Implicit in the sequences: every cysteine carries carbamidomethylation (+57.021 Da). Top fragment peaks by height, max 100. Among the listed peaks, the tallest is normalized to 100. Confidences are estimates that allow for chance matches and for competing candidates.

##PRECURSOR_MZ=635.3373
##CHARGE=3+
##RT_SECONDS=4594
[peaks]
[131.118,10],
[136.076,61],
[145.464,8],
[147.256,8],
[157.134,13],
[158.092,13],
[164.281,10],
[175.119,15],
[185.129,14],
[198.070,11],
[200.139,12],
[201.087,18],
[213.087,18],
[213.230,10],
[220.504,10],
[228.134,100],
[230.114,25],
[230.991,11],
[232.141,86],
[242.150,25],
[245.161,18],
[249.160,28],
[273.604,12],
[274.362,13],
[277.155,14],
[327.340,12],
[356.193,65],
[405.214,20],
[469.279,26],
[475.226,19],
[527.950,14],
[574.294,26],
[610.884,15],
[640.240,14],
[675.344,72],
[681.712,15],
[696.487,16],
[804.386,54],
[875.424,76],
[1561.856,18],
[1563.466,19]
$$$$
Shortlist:
- [+43.0058]-AIQLYLNAVAETVNEGR [85%]
- other [15%]
Chemical formula: C82H134N24O28
Calculated mass: 1902.9799 Da
Precursor mass error: +5.3 ppm
Intensity explained: 70%
Cleavages seen: 10 of 16
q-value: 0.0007
Protein: Small ribosomal subunit protein uS2 (rpsB, A0A289GDV8)
Protein positions: 209-225
Organism: Vibrio anguillarum
Neutral mass: 1902.990 Da
Ions assigned: 136.08: imm. Y; 158.09: y1-NH3; 175.12: y1; 200.14: a2; 201.09: int. AE; 228.13: b2; 232.14: y2; 242.15: int. IQ; 249.16: int. LY-CO; 277.16: int. LY; 356.19: b3; 405.21: int. QLY; 469.28: b4; 475.23: y4; 574.29: y5; 675.34: y6; 804.39: y7; 875.42: y8

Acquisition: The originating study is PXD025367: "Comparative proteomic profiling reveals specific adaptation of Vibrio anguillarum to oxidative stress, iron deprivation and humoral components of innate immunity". Sample organism: Vibrio anguillarum. The digesting enzyme was trypsin. MS instrument: Q Exactive | fragmentation: HCD.